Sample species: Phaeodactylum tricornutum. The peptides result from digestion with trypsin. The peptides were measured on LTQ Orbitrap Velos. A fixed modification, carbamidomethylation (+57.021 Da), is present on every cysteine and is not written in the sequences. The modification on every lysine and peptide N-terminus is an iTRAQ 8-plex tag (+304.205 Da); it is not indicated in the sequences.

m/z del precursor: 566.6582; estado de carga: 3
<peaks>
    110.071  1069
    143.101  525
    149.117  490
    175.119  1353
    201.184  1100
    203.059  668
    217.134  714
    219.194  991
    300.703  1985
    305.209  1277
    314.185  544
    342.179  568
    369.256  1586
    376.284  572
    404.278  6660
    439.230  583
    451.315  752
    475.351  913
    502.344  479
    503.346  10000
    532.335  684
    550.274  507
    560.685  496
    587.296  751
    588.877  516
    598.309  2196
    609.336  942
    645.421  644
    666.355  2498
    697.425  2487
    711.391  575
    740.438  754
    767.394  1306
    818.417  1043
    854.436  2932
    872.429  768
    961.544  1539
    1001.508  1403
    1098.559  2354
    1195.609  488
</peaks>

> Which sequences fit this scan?
1. VVPPFSTGGITYR, 99%

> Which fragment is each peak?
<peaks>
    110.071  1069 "?"
    143.101  525 "?"
    149.117  490 "?"
    175.119  1353 "y1"
    201.184  1100 "?"
    203.059  668 "?"
    217.134  714 "?"
    219.194  991 "?"
    300.703  1985 "?"
    305.209  1277 "?"
    314.185  544 "?"
    342.179  568 "int PPF"
    369.256  1586 "?"
    376.284  572 "a1"
    404.278  6660 "b1"
    439.230  583 "y3"
    451.315  752 "?"
    475.351  913 "a2"
    502.344  479 "?"
    503.346  10000 "b2"
    532.335  684 "?"
    550.274  507 "?"
    560.685  496 "?"
    587.296  751 "?"
    588.877  516 "?"
    598.309  2196 "y11²⁺"
    609.336  942 "y5"
    645.421  644 "?"
    666.355  2498 "y6"
    697.425  2487 "?"
    711.391  575 "?"
    740.438  754 "?"
    767.394  1306 "?"
    818.417  1043 "?"
    854.436  2932 "y8"
    872.429  768 "?"
    961.544  1539 "?"
    1001.508  1403 "y9"
    1098.559  2354 "y10"
    1195.609  488 "y11"
</peaks>

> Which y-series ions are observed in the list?
y1, y3, y5, y6, y8, y9, y10 and y11.

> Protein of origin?
GHMP kinase C-terminal domain-containing protein (PTTT1_LOCUS9432, A0A8J9X1K7), residues 187 to 199.